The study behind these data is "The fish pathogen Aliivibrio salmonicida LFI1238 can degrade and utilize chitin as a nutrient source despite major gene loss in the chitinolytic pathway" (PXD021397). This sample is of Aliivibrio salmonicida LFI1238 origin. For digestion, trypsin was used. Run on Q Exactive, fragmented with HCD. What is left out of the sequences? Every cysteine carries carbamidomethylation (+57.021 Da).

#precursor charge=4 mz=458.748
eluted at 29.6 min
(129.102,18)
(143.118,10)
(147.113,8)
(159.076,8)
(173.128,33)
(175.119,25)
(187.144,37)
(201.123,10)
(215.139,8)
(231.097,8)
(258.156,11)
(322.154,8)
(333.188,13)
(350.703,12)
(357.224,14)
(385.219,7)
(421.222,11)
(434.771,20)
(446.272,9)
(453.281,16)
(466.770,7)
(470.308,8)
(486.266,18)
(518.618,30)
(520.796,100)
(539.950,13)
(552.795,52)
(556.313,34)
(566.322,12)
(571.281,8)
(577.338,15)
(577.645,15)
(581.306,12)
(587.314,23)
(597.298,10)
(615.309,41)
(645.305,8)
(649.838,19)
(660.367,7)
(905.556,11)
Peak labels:
175.119  y1 +R
322.154  y2 +M[+15.9949]
421.222  y3 +V
466.770  y7++
552.795  y9++ +GD
539.950  y13+++
577.645  y14+++ +L
215.139  b2 +TL
486.266  b4 +RD
615.309  b5 +E
649.838  b11++
258.156  y2-CH4SO
357.224  y3-CH4SO
470.308  y4-CH4SO
434.771  y7-CH4SO++
520.796  y9-CH4SO++
597.298  b5-H2O
187.144  a2
587.314  a5
385.219  int. LRD
Sequence: TLRDELGDRLEIVM[+15.9949]R
How sure: confident
Alternatives: none
Calculated mass: 1830.9622 Da; From protein: Phospho-2-dehydro-3-deoxyheptonate aldolase (aroG, B6ER72); Neutral mass: 1830.963 Da; Order not fixed by the main ion series: R3-D4, G7-D8, R9-E11